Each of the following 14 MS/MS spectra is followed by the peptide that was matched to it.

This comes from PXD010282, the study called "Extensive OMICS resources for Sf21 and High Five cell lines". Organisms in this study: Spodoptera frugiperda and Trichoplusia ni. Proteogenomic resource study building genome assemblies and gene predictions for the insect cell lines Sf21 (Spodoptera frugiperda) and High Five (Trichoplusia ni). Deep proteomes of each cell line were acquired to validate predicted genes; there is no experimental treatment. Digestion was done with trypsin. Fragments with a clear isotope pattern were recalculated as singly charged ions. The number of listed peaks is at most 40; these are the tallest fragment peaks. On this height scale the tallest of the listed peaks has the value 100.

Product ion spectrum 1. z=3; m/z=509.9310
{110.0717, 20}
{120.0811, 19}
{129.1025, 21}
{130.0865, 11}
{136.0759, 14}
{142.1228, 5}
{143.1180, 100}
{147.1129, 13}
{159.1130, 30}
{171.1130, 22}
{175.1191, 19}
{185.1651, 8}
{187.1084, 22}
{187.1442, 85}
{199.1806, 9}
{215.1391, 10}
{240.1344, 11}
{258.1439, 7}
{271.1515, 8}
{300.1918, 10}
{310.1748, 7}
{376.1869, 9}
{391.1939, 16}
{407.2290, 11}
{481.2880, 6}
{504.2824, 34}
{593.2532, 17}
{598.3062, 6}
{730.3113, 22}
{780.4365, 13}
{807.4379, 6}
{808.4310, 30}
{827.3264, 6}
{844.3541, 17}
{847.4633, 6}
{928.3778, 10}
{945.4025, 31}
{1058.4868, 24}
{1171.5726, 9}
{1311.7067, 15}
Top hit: GISVILTNHSDSER - 0.99
Molecular formula: C63H106N20O24
Calculated monoisotopic mass: 1526.7689 Da
Explained peaks: {"110.0717": "immonium H", "143.1180": "a2", "159.1130": "int. SV-CO", "171.1130": "b2", "175.1191": "y1", "187.1084": "int. SV", "187.1442": "int. LT-CO", "215.1391": "int. LT", "240.1344": "b3-H2O", "258.1439": "b3", "300.1918": "int. ISV", "391.1939": "y3", "593.2532": "y5", "730.3113": "y6", "827.3264": "y7-NH3", "844.3541": "y7", "928.3778": "y8-NH3", "945.4025": "y8", "1058.4868": "y9", "1171.5726": "y10"}

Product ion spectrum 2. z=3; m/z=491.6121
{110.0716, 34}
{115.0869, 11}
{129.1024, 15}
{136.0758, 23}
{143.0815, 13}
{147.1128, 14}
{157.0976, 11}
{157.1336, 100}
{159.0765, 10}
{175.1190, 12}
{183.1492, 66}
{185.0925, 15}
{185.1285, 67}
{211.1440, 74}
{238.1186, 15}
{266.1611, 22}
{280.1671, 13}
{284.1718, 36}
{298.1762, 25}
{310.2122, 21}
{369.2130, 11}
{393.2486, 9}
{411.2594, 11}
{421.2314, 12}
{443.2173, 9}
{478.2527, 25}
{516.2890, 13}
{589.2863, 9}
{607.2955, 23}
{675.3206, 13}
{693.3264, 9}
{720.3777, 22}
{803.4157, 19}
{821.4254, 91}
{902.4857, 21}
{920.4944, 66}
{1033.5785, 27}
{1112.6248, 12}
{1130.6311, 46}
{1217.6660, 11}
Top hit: LAASPLVTLEGHHK - 0.99
Molecular formula: C66H109N19O19
Calculated monoisotopic mass: 1471.8147 Da
Explained peaks: {"110.0716": "immonium H", "115.0869": "int. AA-CO", "129.1024": "y1-H2O", "143.0815": "int. AA", "147.1128": "y1", "157.0976": "int. SP-CO", "157.1336": "a2", "159.0765": "int. AS", "183.1492": "int. PL-CO", "185.0925": "int. SP", "185.1285": "b2", "211.1440": "int. PL", "266.1611": "y2-H2O", "280.1671": "int. SPL-H2O", "284.1718": "y2", "298.1762": "int. SPL", "310.2122": "int. PLV", "369.2130": "int. ASPL", "411.2594": "int. PLVT", "421.2314": "y3", "478.2527": "y4", "589.2863": "y5-H2O", "607.2955": "y5", "720.3777": "y6", "803.4157": "y7-H2O", "821.4254": "y7", "902.4857": "y8-H2O", "920.4944": "y8", "1033.5785": "y9", "1112.6248": "y10-H2O", "1130.6311": "y10", "1217.6660": "y11"}

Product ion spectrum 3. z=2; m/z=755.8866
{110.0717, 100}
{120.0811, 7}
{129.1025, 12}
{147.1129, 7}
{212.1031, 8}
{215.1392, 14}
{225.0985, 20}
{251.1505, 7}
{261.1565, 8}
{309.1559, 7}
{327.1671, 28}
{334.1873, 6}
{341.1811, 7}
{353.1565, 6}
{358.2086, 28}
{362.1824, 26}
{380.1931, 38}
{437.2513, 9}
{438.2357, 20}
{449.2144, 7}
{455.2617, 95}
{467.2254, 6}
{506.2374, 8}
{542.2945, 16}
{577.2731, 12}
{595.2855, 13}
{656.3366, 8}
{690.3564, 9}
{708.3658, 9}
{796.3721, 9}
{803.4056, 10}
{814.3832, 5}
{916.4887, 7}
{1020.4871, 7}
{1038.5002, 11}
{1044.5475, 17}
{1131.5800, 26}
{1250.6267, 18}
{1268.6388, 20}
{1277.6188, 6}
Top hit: ELHSGALFNSPPNK - 0.99
Molecular formula: C67H103N19O21
Calculated monoisotopic mass: 1509.7576 Da
Explained peaks: {"110.0717": "immonium H", "120.0811": "immonium F", "129.1025": "y1-H2O", "147.1129": "y1", "212.1031": "int. PN", "215.1392": "a2", "225.0985": "int. HS", "251.1505": "int. LH", "261.1565": "y2", "309.1559": "int. PPN", "341.1811": "y3-NH3", "353.1565": "int. HSGA", "358.2086": "y3", "362.1824": "b3-H2O", "380.1931": "b3", "437.2513": "y4-H2O", "438.2357": "y4-NH3", "449.2144": "b4-H2O", "455.2617": "y4", "467.2254": "b4", "506.2374": "b5-H2O", "542.2945": "y5", "577.2731": "b6-H2O", "595.2855": "b6", "656.3366": "y6", "690.3564": "b7-H2O", "708.3658": "b7", "803.4056": "y7", "916.4887": "y8", "1038.5002": "b10-H2O", "1044.5475": "y10", "1131.5800": "y11", "1250.6267": "b12", "1268.6388": "y12"}

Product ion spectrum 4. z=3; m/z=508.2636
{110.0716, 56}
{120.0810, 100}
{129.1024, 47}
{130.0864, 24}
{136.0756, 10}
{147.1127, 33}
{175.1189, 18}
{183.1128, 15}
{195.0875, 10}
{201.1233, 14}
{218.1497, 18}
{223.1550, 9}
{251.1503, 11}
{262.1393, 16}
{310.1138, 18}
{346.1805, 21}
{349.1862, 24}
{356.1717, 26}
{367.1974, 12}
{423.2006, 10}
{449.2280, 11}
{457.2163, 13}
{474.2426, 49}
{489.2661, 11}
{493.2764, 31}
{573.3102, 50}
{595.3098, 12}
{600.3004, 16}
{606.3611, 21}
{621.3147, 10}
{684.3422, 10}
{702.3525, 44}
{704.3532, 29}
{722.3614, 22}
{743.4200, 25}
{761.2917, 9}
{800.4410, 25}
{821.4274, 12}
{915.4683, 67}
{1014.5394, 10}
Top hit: FAHPPATVEVQNGR - 0.99
Molecular formula: C67H103N21O20
Calculated monoisotopic mass: 1521.7688 Da
Explained peaks: {"110.0716": "immonium H", "120.0810": "immonium F", "175.1189": "y1", "183.1128": "int. TV-H2O", "201.1233": "int. TV", "346.1805": "y3", "356.1717": "b3", "367.1974": "int. PPAT", "457.2163": "y4-NH3", "474.2426": "y4", "573.3102": "y5", "595.3098": "int. PPATVE", "621.3147": "b6", "684.3422": "y6-H2O", "702.3525": "y6", "704.3532": "b7-H2O", "722.3614": "b7", "821.4274": "b8"}

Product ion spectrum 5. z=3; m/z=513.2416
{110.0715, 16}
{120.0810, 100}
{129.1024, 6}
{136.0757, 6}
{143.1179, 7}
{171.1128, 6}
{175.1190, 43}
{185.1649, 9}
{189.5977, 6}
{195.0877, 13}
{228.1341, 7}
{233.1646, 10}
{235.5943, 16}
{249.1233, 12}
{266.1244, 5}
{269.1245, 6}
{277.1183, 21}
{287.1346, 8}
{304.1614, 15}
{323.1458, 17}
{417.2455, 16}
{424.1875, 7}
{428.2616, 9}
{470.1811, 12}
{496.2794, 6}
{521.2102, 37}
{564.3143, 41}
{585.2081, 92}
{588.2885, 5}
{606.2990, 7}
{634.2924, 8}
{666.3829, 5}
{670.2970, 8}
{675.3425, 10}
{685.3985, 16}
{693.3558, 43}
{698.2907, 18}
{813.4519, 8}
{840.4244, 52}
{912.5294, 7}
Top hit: HGAGM[Oxidation]DLFEFIER - 0.99
Molecular formula: C68H100N18O21S
Calculated monoisotopic mass: 1536.7031 Da
Explained peaks: {"110.0715": "immonium H", "120.0810": "immonium F", "175.1190": "y1", "195.0877": "b2", "235.5943": "b5++", "249.1233": "int. FE-CO", "266.1244": "b3", "277.1183": "int. FE", "287.1346": "y2-NH3", "304.1614": "y2", "323.1458": "b4", "417.2455": "y3", "424.1875": "int. FEF", "470.1811": "b5", "521.2102": "b6-CH4SO", "564.3143": "y4", "585.2081": "b6", "634.2924": "b7-CH4SO", "670.2970": "a7", "675.3425": "y5-H2O", "693.3558": "y5", "698.2907": "b7", "840.4244": "y6"}

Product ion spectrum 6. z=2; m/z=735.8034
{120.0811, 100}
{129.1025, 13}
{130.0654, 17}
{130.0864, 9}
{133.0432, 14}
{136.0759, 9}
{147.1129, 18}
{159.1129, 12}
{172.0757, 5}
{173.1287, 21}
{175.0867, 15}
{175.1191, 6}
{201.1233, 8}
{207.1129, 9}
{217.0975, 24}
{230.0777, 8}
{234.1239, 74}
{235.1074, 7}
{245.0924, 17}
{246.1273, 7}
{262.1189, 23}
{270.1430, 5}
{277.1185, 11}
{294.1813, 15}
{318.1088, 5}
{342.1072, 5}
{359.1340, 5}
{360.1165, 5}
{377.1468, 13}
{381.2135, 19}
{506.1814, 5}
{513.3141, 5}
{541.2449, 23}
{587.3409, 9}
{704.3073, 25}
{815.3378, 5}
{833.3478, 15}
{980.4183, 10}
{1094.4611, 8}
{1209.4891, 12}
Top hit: NFDNFEYC[Carbamidomethyl]SFK - 0.99
Molecular formula: C67H87N15O21S
Calculated monoisotopic mass: 1469.5922 Da
Explained peaks: {"120.0811": "immonium F", "129.1025": "y1-H2O", "130.0864": "y1-NH3", "133.0432": "immonium C(cam)", "136.0759": "immonium Y", "147.1129": "y1", "207.1129": "int. SF-CO", "217.0975": "int. SF-H2O", "230.0777": "int. DN", "234.1239": "a2", "235.1074": "int. SF", "245.0924": "b2-NH3", "262.1189": "b2", "277.1185": "int. FE", "294.1813": "y2", "359.1340": "b3-H2O", "360.1165": "b3-NH3", "377.1468": "b3", "381.2135": "y3", "541.2449": "y4", "704.3073": "y5", "815.3378": "y6-H2O", "833.3478": "y6", "980.4183": "y7", "1094.4611": "y8", "1209.4891": "y9"}

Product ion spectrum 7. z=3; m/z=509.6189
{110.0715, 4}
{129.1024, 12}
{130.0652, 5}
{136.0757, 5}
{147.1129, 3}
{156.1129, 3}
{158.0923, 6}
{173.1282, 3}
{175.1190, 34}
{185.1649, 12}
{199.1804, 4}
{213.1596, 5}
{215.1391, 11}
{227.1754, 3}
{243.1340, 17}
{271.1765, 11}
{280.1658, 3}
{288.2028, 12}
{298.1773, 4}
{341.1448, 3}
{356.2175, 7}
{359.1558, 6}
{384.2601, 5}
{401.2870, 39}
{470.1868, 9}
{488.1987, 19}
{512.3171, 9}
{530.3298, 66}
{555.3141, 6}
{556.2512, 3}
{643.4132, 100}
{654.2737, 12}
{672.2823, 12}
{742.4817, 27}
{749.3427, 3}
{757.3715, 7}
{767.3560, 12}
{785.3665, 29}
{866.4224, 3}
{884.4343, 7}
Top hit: DDKEPSLVLELLR - 0.99
Molecular formula: C67H115N17O23
Calculated monoisotopic mass: 1525.8352 Da
Explained peaks: {"158.0923": "y1-NH3", "175.1190": "y1", "185.1649": "int. LV-CO", "199.1804": "int. LL-CO", "213.1596": "int. LV", "215.1391": "int. LE-CO", "227.1754": "int. LL", "243.1340": "int. LE", "271.1765": "y2-NH3", "280.1658": "int. PSL-H2O", "288.2028": "y2", "298.1773": "int. PSL", "341.1448": "b3-H2O", "356.2175": "int. LEL", "359.1558": "b3", "384.2601": "y3-NH3", "401.2870": "y3", "470.1868": "b4-H2O", "488.1987": "b4", "512.3171": "y4-H2O", "530.3298": "y4", "643.4132": "y5", "654.2737": "b6-H2O", "672.2823": "b6", "742.4817": "y6", "757.3715": "a7", "767.3560": "b7-H2O", "785.3665": "b7", "866.4224": "b8-H2O", "884.4343": "b8"}

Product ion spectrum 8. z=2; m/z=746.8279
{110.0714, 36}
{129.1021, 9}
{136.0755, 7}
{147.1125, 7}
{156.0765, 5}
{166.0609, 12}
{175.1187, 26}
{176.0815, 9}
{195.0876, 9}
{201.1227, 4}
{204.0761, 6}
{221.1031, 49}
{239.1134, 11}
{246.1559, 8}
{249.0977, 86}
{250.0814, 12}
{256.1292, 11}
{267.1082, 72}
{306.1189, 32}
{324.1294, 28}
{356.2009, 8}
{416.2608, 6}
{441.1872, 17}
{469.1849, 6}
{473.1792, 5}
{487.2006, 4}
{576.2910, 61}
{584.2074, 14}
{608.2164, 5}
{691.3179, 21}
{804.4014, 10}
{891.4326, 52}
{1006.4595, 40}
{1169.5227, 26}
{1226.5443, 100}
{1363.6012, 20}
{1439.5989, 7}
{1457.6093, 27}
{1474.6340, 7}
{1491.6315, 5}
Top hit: EHGYDSIDC[Carbamidomethyl]GIAR - 0.99
Molecular formula: C61H93N19O23S
Calculated monoisotopic mass: 1491.6412 Da
Explained peaks: {"110.0714": "immonium H", "136.0755": "immonium Y", "175.1187": "y1", "195.0876": "int. HG", "201.1227": "int. SI", "239.1134": "a2", "246.1559": "y2", "249.0977": "b2-H2O", "267.1082": "b2", "306.1189": "b3-H2O", "324.1294": "b3", "416.2608": "y4", "469.1849": "b4-H2O", "473.1792": "int. HGYD", "576.2910": "y5", "584.2074": "b5-H2O", "691.3179": "y6", "804.4014": "y7", "891.4326": "y8", "1006.4595": "y9", "1169.5227": "y10", "1226.5443": "y11", "1363.6012": "y12"}

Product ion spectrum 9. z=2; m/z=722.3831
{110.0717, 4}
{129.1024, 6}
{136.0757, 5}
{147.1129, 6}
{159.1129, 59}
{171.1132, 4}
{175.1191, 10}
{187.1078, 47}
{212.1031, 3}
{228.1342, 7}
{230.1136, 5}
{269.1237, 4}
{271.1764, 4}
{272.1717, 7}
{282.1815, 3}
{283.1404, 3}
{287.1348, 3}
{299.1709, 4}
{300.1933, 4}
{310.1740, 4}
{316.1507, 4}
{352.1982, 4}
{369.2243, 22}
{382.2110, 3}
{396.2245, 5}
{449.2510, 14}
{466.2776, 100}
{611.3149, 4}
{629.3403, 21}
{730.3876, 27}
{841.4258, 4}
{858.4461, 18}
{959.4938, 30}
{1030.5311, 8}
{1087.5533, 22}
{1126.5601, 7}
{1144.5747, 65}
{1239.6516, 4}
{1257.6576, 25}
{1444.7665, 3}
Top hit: SVLGGATQTYPPPR - 0.99
Molecular formula: C64H102N18O20
Calculated monoisotopic mass: 1442.7518 Da
Explained peaks: {"136.0757": "immonium Y", "159.1129": "a2", "171.1132": "int. LG", "175.1191": "y1", "187.1078": "b2", "212.1031": "int. TQ-H2O", "228.1342": "int. LGG", "230.1136": "int. TQ", "272.1717": "y2", "282.1815": "b3-H2O", "287.1348": "int. GGAT", "299.1709": "int. LGGA", "300.1933": "b3", "352.1982": "y3-NH3", "369.2243": "y3", "396.2245": "b5-H2O", "449.2510": "y4-NH3", "466.2776": "y4", "629.3403": "y5", "730.3876": "y6", "841.4258": "y7-NH3", "858.4461": "y7", "959.4938": "y8", "1030.5311": "y9", "1087.5533": "y10", "1126.5601": "y11-H2O", "1144.5747": "y11", "1239.6516": "y12-H2O", "1257.6576": "y12"}

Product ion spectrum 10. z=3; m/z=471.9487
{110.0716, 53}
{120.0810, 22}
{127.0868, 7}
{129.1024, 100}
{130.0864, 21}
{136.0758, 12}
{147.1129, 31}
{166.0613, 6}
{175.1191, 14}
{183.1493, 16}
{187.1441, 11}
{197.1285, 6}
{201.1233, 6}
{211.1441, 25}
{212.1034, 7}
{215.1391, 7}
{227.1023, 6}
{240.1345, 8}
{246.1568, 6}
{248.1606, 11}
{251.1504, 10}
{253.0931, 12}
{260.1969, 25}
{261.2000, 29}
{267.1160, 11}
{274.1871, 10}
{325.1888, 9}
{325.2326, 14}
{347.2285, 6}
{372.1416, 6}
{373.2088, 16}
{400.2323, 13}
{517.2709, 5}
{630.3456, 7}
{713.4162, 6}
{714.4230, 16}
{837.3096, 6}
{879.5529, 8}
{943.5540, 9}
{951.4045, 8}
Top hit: KQTLVTIEKPEK - 0.90
Molecular formula: C63H112N16O20
Calculated monoisotopic mass: 1412.8239 Da
Explained peaks: {"120.0810": "b2-H2O++", "129.1024": "y1-H2O", "130.0864": "y1-NH3", "147.1129": "y1", "240.1345": "b2-NH3", "373.2088": "y3", "630.3456": "y5", "943.5540": "y8"}

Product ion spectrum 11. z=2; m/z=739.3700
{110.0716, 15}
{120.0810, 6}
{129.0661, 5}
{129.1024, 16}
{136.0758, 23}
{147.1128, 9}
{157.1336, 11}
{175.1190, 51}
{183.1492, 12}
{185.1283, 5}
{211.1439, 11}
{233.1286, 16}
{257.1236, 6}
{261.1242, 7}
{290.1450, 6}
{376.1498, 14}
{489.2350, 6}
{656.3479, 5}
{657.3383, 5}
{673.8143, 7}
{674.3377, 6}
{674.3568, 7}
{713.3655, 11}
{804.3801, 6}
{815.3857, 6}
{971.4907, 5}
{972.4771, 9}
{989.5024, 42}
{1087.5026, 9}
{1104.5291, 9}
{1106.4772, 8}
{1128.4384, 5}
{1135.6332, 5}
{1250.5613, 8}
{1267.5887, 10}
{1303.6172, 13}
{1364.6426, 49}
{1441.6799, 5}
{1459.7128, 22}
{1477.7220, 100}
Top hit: LPYDSLDEVRDR - 0.99
Molecular formula: C63H100N18O23
Calculated monoisotopic mass: 1476.7209 Da
Explained peaks: {"136.0758": "immonium Y", "175.1190": "y1", "183.1492": "a2", "211.1439": "b2", "233.1286": "int. PY-CO", "261.1242": "int. PY", "290.1450": "y2", "376.1498": "int. PYD", "489.2350": "b4", "656.3479": "y5-H2O", "657.3383": "y5-NH3", "673.8143": "y11-H2O++", "674.3568": "y5", "804.3801": "b7", "971.4907": "y8-H2O", "972.4771": "y8-NH3", "989.5024": "y8", "1087.5026": "y9-NH3", "1104.5291": "y9", "1250.5613": "y10-NH3", "1267.5887": "y10", "1303.6172": "b11", "1364.6426": "y11", "1477.7220": "parent"}

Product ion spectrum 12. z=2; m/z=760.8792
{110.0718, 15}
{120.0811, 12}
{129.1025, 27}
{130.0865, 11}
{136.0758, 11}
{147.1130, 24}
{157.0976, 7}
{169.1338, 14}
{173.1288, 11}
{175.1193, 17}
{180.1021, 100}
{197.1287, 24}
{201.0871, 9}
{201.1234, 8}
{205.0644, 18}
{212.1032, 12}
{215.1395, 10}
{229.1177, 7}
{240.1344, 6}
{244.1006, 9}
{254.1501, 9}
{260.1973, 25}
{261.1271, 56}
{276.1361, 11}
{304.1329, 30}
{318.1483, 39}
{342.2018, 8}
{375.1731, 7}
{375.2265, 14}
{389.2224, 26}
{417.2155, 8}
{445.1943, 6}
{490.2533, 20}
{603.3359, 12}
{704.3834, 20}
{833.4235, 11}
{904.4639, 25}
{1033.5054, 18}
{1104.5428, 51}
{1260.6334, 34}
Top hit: IM[Oxidation]GVAEAETIDDLK - 0.99
Molecular formula: C64H109N15O25S
Calculated monoisotopic mass: 1519.7440 Da
Explained peaks: {"129.1025": "y1-H2O", "130.0865": "y1-NH3", "147.1130": "y1", "157.0976": "int. GV", "197.1287": "b2-CH4SO", "201.0871": "int. AE", "201.1234": "int. ID-CO", "205.0644": "int. M[Oxidation]G", "215.1395": "int. TI", "229.1177": "int. ID", "254.1501": "b3-CH4SO", "260.1973": "y2", "261.1271": "b2", "304.1329": "int. M[Oxidation]GV", "318.1483": "b3", "375.1731": "int. M[Oxidation]GVA", "375.2265": "y3", "389.2224": "a4", "417.2155": "b4", "445.1943": "int. TIDD", "490.2533": "y4", "603.3359": "y5", "704.3834": "y6", "833.4235": "y7", "904.4639": "y8", "1033.5054": "y9", "1104.5428": "y10", "1260.6334": "y12"}

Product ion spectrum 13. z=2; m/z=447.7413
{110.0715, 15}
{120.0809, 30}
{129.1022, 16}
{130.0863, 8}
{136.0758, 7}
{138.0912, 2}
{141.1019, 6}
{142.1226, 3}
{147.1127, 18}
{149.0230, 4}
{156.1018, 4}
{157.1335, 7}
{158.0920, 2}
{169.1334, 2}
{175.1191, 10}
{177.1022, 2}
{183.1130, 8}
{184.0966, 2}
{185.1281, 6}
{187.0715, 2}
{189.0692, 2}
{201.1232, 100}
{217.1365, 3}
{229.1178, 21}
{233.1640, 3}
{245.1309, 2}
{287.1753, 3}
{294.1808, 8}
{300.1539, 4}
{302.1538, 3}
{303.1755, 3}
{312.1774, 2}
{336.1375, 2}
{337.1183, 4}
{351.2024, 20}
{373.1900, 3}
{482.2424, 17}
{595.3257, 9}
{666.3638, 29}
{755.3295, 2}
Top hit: DLALMGFK - 0.99
Molecular formula: C41H67N9O11S
Calculated monoisotopic mass: 893.4681 Da
Explained peaks: {"120.0809": "immonium F", "129.1022": "y1-H2O", "130.0863": "y1-NH3", "147.1127": "y1", "157.1335": "int. LA-CO", "185.1281": "int. LA", "189.0692": "int. MG", "201.1232": "a2", "217.1365": "int. LM-CO", "229.1178": "b2", "245.1309": "int. LM", "294.1808": "y2", "300.1539": "b3", "302.1538": "int. LMG", "336.1375": "int. MGF", "351.2024": "y3", "373.1900": "int. ALMG", "482.2424": "y4", "595.3257": "y5", "666.3638": "y6"}

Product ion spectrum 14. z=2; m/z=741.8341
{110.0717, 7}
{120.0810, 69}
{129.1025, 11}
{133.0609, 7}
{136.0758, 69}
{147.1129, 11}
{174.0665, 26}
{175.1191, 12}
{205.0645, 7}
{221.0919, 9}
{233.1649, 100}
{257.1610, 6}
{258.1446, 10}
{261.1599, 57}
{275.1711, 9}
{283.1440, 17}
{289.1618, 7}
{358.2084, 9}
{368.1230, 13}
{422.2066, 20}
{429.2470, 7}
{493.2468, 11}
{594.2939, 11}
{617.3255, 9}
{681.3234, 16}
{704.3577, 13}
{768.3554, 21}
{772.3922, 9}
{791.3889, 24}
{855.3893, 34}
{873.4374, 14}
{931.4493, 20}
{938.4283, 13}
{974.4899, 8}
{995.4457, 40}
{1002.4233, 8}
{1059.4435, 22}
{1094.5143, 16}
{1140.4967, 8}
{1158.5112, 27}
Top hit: LFYGM[Oxidation]SSSTAM[Oxidation]QK - 0.99
Molecular formula: C63H99N15O22S2
Calculated monoisotopic mass: 1481.6531 Da
Explained peaks: {"120.0810": "immonium F", "129.1025": "y1-H2O", "136.0758": "immonium Y", "147.1129": "y1", "205.0645": "int. GM[Oxidation]", "221.0919": "int. YG", "233.1649": "a2", "257.1610": "y2-H2O", "258.1446": "y2-NH3", "261.1599": "b2", "275.1711": "y2", "358.2084": "y3-CH4SO", "422.2066": "y3", "429.2470": "y4-CH4SO", "493.2468": "y4", "594.2939": "y5", "617.3255": "y6-CH4SO", "681.3234": "y6", "704.3577": "y7-CH4SO", "768.3554": "y7", "791.3889": "y8-CH4SO", "855.3893": "y8", "938.4283": "y9-CH4SO", "995.4457": "y10-CH4SO", "1002.4233": "y9", "1059.4435": "y10", "1158.5112": "y11-CH4SO"}